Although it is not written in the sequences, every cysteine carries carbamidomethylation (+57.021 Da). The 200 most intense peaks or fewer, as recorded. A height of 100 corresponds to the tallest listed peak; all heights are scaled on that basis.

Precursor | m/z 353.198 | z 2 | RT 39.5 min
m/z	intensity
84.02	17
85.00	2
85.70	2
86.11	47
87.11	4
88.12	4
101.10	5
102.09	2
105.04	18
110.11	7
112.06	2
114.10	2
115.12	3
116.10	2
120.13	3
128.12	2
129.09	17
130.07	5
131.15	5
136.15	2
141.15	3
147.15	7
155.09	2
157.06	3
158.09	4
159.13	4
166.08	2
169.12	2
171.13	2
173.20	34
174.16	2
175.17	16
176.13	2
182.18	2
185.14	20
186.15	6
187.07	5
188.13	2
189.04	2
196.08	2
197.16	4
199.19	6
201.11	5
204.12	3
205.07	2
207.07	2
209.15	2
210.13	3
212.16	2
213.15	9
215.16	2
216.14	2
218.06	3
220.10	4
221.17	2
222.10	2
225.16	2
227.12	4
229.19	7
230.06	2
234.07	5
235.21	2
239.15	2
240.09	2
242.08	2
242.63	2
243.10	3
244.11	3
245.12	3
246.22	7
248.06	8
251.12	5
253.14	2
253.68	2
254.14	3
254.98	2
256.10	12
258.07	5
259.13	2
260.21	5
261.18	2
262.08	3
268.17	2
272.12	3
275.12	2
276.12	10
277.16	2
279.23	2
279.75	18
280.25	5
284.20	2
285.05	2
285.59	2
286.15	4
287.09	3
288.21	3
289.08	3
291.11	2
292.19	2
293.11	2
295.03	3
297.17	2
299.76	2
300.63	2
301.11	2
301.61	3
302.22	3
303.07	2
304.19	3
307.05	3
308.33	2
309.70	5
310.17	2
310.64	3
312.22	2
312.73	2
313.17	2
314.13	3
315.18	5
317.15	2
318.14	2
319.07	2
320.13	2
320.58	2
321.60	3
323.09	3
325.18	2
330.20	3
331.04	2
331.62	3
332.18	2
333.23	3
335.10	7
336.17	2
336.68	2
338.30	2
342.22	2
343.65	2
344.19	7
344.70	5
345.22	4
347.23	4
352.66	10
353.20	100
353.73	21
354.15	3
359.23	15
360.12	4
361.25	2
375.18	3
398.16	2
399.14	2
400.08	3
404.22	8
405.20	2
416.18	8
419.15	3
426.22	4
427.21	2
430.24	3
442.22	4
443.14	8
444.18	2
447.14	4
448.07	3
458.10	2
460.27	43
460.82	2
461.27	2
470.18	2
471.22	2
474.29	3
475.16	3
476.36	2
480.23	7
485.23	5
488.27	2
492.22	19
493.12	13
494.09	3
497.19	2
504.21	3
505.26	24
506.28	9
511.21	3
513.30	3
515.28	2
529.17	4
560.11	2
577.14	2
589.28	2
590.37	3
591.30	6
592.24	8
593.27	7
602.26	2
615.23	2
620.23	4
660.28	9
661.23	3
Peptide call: SLTGTAR
Assignment confidence: 98%
Modified residues: none; Molecular formula: C28H52N10O11; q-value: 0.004; Neutral mass: 704.381 Da; Order not shown by the fragments: none
Peak assignments: imm. L/I 86.11, b5 460.27, a2 173.20, y5 505.26, y1 175.17, b4 359.23, y5 isotope 506.28, y4 404.22, precursor-H2O 2+ 344.19, y2 246.22, y2-NH3 229.19, b2 201.11, y6 2+ 309.70, b4 isotope 360.12, y3 347.23, y1-NH3 158.09, b5-H2O 442.22, b3 302.22, y4 isotope 405.20, b3-H2O 284.20

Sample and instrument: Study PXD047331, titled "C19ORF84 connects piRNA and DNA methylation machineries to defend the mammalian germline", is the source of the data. Species: Mus musculus. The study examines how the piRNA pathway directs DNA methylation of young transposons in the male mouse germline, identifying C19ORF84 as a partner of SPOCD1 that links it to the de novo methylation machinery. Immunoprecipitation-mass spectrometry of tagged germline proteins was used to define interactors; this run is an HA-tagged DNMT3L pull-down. enzyme=trypsin. Peptides were fragmented with HCD and the spectra were recorded on Orbitrap Fusion Lumos. MS2 resolution: low (0.5 m/z tolerance).